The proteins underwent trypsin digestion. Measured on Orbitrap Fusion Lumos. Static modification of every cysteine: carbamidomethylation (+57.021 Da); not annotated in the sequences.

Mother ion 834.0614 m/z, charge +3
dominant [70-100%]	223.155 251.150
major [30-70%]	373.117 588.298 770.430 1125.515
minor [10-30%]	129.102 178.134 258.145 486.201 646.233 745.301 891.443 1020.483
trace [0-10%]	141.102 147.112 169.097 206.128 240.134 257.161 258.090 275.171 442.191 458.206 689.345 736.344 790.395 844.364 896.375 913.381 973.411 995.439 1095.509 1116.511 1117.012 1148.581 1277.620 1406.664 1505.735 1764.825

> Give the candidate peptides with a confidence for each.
{"HLPCDICVVEEKETTTPSEQK": "99%"}

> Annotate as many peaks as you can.
y1-18: 129.102
y1: 147.112
a2: 223.155
b2: 251.150
y2-18: 257.161
internal-PC: 258.090
y2-17: 258.145
y2: 275.171
internal-PCD: 373.117
internal-PSEQ: 442.191
internal-LPCD: 486.201
y5: 588.298
internal-PCDIC: 646.233
y6: 689.345
b6: 736.344
internal-PCDICV: 745.301
y7: 790.395
y8: 891.443
b7: 896.375
b8: 995.439
y9: 1020.483
y19-18^2: 1116.511
y19-18^2 iso1: 1117.012
y19^2: 1125.515
y10: 1148.581
y11: 1277.620
y12: 1406.664
y13: 1505.735
y15: 1764.825

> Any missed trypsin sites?
Uncut after K12; total 1.